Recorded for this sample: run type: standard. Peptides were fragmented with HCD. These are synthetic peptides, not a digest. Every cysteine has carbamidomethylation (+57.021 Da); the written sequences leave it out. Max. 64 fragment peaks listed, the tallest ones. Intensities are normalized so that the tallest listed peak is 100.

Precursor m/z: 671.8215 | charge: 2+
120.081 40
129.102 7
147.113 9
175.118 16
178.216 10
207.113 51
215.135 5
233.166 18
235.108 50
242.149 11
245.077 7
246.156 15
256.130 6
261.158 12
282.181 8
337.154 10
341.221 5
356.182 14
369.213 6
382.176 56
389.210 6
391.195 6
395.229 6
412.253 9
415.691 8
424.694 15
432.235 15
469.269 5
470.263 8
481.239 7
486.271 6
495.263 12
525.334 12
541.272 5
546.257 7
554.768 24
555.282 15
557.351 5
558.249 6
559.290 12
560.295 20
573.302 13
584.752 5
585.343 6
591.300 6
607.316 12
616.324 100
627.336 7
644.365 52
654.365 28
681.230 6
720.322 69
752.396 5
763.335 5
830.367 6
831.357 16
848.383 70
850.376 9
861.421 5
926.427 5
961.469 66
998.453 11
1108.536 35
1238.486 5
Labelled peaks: 120.081: immonium F, 175.118: y1, 207.113: a2, 233.166: int. FL-CO, 235.108: b2, 242.149: int. LQ, 246.156: y2, 261.158: int. FL, 382.176: b3, 424.694: y6 2+, 432.235: y3, 481.239: y7 2+, 495.263: b4, 546.257: y8-NH3 2+, 554.768: y8 2+, 560.295: y4, 720.322: y5, 831.357: y6-NH3, 848.383: y6, 961.469: y7, 1108.536: y8
Ranking:
- SFFLQCQWAR (secure, 99%)
Modified residues: only the fixed ones
Formula: C62H87N17O15S
Mass error: -0.3 ppm
Matched intensity: 57%
Backbone bonds with an ion: 8 of 9
Observed mass: 1341.628 Da
Residues the ladder does not order: S1-F2